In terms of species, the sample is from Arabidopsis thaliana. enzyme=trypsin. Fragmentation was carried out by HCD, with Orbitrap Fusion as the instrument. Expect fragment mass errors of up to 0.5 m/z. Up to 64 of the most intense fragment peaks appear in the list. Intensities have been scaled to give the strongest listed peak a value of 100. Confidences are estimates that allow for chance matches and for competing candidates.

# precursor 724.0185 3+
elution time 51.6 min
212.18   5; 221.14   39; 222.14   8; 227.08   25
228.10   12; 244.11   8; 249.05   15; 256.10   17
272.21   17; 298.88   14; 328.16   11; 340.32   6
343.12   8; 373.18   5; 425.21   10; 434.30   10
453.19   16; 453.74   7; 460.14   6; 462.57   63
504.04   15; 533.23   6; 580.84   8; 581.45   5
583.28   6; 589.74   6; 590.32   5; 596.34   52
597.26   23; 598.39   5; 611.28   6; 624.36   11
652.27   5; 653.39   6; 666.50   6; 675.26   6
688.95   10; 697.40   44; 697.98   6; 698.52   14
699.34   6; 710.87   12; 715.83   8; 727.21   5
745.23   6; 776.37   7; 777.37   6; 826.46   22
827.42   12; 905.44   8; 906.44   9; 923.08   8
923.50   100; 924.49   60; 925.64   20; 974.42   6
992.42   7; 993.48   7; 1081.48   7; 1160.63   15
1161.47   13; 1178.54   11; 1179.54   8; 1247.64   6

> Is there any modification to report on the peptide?
No.

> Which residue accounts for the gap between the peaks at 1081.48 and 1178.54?
A difference of 97.06 is observed; it matches proline (P), residue mass 97.05.

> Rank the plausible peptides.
{"TFGQVDQESPGTPETPNLPR": "99%"}

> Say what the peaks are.
221.14 is a2 | 249.05 is b2 | 272.21 is y2 | 298.88 is y5²⁺ | 434.30 is b4 | 462.57 is y8²⁺ | 533.23 is b5 | 580.84 is y11-H2O²⁺ | 589.74 is y11²⁺ | 596.34 is y5 | 597.26 is y5 M+1 | 624.36 is b12²⁺ or y12-H2O²⁺ | 688.95 is y13-H2O²⁺ | 697.40 is y6 | 697.98 is y13²⁺ | 776.37 is b7 | 826.46 is y7 | 827.42 is y7 M+1 | 906.44 is y8-NH3 | 923.50 is y8 | 924.49 is y8 M+1 | 974.42 is b9-H2O | 992.42 is b9 | 1081.48 is y10 | 1160.63 is y11-H2O | 1161.47 is y11-H2O M+1 | 1178.54 is y11 | 1179.54 is y11 M+1